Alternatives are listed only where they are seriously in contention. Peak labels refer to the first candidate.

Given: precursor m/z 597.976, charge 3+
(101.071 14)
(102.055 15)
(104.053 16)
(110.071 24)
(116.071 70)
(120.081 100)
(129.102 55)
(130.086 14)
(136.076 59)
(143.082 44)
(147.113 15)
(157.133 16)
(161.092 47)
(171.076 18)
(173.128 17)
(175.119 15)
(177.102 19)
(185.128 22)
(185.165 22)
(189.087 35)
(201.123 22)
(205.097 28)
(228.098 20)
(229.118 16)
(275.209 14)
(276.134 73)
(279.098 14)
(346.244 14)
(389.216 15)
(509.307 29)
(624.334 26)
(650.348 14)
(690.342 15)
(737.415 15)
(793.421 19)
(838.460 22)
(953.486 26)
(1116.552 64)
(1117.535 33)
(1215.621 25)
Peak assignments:
147.113 y1
275.209 y2
346.244 y3
509.307 y4
624.334 y5
737.415 y6
838.460 y7
953.486 y8
1116.552 y9
1215.621 y10
189.087 b2
129.102 y1-18
130.086 y1-17
793.421 y14-18^2
171.076 b2-18
228.098 b3-18
161.092 a2
157.133 internal-AL-28
177.102 internal-GF-28
185.128 internal-AL
201.123 internal-LD-28
205.097 internal-GF
229.118 internal-LD
276.134 internal-GFA
279.098 internal-YD
389.216 internal-GFAL
120.081 F immonium
136.076 Y immonium
First choice: STGFALVYDTLDYAKK [very high]
Elemental formula: C83H126N18O26; Share of listed intensity explained: 74%; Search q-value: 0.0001; Source protein: 40S ribosomal protein S24 (DPMN_024520, A0A9D4RCD6); Protein positions: 70-85; Precursor neutral mass: 1790.906 Da

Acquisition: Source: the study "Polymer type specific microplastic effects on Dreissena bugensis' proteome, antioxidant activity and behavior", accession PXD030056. Source species: Dreissena rostriformis bugensis. Recorded for this sample: material: digestive gland. Cleavage enzyme: trypsin. Instrument = Q Exactive HF-X.